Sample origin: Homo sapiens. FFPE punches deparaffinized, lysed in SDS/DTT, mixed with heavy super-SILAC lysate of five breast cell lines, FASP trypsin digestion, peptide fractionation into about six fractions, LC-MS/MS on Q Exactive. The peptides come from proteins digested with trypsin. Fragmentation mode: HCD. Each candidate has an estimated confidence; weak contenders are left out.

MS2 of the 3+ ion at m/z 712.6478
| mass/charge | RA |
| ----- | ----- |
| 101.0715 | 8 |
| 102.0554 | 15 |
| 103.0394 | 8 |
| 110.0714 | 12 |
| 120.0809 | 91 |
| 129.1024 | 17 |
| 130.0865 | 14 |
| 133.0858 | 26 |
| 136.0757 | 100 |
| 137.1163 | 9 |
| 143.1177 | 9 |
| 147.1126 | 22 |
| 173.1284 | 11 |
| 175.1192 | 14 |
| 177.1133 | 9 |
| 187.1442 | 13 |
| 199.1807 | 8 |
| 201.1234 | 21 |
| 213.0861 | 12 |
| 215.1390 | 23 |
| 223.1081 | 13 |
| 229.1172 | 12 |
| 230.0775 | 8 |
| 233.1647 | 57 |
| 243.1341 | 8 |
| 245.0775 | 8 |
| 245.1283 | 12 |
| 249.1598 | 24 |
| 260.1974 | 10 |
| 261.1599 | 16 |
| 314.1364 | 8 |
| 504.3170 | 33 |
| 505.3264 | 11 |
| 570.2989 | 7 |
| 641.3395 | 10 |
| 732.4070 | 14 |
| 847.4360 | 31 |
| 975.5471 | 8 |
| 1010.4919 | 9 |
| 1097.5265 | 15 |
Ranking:
1. FLGSNDEEM[Oxidation]SYDNNPFIK: 90%
Precursor error: +2.9 ppm | Matched intensity: 62% | Organism: Homo sapiens | Measured neutral mass: 2134.922 Da | Stretches of unproven order: F1-L2, G3-M9, P15-F16
Fragment assignments:
- 102.06: Imm-E
- 120.08: Imm-F
- 129.10: y1-H2O
- 130.09: y1-NH3
- 136.08: Imm-Y
- 147.11: y1
- 230.08: int. ND
- 233.16: a2
- 245.08: int. DE
- 245.13: int. PF
- 260.20: y2
- 261.16: b2
- 504.32: y4
- 732.41: y6
- 847.44: y7
- 1010.49: y8
- 1097.53: y9